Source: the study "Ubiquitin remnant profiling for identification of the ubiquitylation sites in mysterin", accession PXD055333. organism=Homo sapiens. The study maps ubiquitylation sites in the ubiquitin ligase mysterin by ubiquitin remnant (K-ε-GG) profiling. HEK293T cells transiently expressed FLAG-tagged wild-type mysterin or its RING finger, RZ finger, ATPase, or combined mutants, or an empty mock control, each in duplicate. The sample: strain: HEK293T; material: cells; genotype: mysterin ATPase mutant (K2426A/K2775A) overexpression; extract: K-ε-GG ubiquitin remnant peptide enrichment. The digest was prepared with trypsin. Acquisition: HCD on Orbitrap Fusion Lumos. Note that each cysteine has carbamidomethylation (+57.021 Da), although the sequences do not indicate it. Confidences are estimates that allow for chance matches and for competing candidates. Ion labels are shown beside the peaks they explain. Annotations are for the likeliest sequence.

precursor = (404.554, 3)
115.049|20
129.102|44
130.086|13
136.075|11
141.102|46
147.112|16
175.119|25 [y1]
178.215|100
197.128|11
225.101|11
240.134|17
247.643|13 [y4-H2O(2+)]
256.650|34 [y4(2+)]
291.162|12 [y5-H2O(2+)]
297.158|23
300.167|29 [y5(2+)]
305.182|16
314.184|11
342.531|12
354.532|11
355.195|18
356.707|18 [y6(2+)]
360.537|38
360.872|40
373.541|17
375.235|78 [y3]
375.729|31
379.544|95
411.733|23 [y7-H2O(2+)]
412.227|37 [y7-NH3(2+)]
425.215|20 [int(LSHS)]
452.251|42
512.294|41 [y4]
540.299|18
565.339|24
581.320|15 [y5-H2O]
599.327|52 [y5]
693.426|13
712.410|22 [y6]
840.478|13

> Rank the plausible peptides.
EK(+114.04)QLSHSLR (firm, 99%)

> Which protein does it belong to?
Protein BEX1 (BEX1, Q9HBH7), residues 98 to 106; it is shared, with other genes numbering 1.

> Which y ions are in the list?
y1, y3, y4, y5 and y6.